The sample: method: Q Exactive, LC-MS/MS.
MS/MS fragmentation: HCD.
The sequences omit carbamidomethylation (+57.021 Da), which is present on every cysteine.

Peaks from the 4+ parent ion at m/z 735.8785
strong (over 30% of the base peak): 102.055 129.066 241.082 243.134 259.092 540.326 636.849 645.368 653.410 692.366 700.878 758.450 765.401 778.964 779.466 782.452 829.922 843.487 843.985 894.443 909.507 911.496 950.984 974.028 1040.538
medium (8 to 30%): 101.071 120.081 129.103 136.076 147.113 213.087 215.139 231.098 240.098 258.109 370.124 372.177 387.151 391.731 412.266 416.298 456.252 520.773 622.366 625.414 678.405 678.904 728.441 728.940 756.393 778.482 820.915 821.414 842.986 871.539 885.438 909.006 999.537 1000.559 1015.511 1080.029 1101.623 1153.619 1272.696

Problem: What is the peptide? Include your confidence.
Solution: ARIAQLEEELEEEQGNTELINDRLK (99%)

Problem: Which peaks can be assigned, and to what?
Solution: 1040.538 b9, 102.055 imm(E), 894.443 y15++, 829.922 y14++, 540.326 b5, 259.092 EE internal, 782.452 b7, 653.410 b6, 765.401 y13++, 241.082 EE-H2O internal, 911.496 b8, 636.849 y11++, 243.134 LE internal, 950.984 y16++, 645.368 y5, 700.878 y12++, 692.366 y12-NH3++, 758.450 y6, 101.071 imm(Q), 885.438 y15-H2O++, 215.139 LE-CO internal, 258.109 EQ internal, 871.539 y7, 520.773 b9++, 821.414 y14-NH3++, 756.393 y13-H2O++, 1153.619 b10, 416.298 y3, 1080.029 y18++, 820.915 y14-H2O++, 147.113 y1, 456.252 b8++, 231.098 TE internal, 1015.511 y17++, 129.103 y1-H2O, 1272.696 y11, 387.151 EEQ internal, 412.266 b4, 213.087 TE-H2O internal, 1101.623 y9, 625.414 a6, 391.731 b7++, 240.098 EQ-H2O internal, 372.177 LEE internal

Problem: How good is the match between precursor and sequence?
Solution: The theoretical m/z is 735.8782, which gives an error of +0.4 ppm.

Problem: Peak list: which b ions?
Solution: b4, b5, b6, b7, b8, b9 and b10.

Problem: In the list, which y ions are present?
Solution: y1, y3, y5, y6, y7, y9, y11, y12, y13, y14, y15, y16, y17 and y18.